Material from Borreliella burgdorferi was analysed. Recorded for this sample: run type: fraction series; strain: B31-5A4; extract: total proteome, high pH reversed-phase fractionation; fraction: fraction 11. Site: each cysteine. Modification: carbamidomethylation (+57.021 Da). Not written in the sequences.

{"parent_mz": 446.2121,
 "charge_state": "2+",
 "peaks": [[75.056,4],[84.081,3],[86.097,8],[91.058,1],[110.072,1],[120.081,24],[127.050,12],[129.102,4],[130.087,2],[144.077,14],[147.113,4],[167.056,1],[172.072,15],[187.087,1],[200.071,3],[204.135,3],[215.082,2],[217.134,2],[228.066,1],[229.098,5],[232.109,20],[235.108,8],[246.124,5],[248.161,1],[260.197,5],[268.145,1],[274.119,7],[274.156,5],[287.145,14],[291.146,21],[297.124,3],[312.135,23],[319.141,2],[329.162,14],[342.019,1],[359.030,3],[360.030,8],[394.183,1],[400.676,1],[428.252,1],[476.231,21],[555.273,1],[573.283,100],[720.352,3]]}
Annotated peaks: no assignments
Plausible peptides: unassigned
Measured neutral mass: 890.410 Da